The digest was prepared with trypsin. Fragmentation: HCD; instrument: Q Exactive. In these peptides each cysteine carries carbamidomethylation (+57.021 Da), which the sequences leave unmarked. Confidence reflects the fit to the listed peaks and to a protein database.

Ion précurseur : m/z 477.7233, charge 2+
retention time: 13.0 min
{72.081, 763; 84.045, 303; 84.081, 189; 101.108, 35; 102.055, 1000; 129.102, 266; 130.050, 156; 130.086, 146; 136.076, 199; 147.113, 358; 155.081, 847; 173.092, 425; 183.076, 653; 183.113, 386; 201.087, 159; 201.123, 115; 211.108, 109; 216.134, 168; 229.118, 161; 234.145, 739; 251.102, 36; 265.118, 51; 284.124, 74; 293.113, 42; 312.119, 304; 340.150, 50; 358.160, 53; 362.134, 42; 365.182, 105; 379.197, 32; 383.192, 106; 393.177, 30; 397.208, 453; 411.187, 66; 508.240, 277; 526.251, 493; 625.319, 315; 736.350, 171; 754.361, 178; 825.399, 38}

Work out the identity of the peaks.
72.081 [immonium V]; 84.045 [immonium E-18]; 84.081 [immonium K-17]; 101.108 [immonium K]; 102.055 [a1]; 129.102 [y1-18]; 130.086 [y1-17]; 136.076 [immonium Y]; 147.113 [y1]; 173.092 [a2]; 183.076 [b2-18]; 201.087 [b2]; 201.123 [int Q(deam)V-28]; 216.134 [y2-18]; 229.118 [int Q(deam)V]; 234.145 [y2]; 251.102 [int YS]; 265.118 [int EY-28]; 293.113 [int EY]; 312.119 [b3-18]; 340.150 [int Q(deam)VE-18]; 358.160 [int Q(deam)VE]; 379.197 [y3-18]; 397.208 [y3]; 411.187 [b4-18]; 508.240 [y4-18]; 526.251 [y4]; 625.319 [y5]; 736.350 [y6-18]; 754.361 [y6]; 825.399 [y7]

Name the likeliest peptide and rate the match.
EAQ(deam)VEYSK
Reliability: near certain

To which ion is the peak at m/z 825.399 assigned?
Assignment for m/z 825.399: y7, i.e. the last 7 residues (AQVEYSK), charge 1+.

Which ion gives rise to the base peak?
At m/z 102.055 the ion is a1, which denotes the first residue (E), charge 1+, minus CO.

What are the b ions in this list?
b2.

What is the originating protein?
Extracellular solute-binding protein family 1 (Cthe_1020, A3DE73, Acetivibrio thermocellus), residues 360 to 367.